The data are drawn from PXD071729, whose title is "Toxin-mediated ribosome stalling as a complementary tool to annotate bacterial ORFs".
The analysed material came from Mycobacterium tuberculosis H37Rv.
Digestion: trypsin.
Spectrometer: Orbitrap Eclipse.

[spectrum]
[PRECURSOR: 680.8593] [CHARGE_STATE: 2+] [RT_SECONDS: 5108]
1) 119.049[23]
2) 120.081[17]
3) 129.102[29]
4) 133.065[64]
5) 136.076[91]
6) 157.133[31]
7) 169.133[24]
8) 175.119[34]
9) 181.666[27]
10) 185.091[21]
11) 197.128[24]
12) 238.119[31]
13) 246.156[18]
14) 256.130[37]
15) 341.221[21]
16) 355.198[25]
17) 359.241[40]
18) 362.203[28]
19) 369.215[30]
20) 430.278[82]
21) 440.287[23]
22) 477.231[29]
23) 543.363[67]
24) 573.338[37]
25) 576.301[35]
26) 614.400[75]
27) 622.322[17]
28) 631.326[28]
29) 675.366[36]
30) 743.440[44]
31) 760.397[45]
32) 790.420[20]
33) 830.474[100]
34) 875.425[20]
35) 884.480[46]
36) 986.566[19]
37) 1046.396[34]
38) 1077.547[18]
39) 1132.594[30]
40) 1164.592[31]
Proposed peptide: VPSAIW(diox)VVDTNK
Reliability: 90%
Not ruled out: none close
Molecular formula: C61H97N15O20
Calculated monoisotopic mass: 1359.7034 Da
Matched intensity: 34%
Cleavages seen: 8 of 11
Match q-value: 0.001
Source protein: Small ribosomal subunit protein uS2 (rpsB, P9WH39)
Measured neutral mass: 1359.704 Da
Order not fixed by the main ion series: I5-W6, T10-K12
Annotated peaks: {"129.102": "y1-H2O", "169.133": "a2", "197.128": "b2", "238.119": "int. PSA-H2O", "256.130": "int. PSA", "355.198": "b4", "362.203": "y3", "369.215": "int. PSAI", "477.231": "y4", "576.301": "y5", "622.322": "y11-H2O 2+", "631.326": "y11 2+", "675.366": "y6", "875.425": "y7-H2O", "884.480": "b8", "1077.547": "y9", "1164.592": "y10"}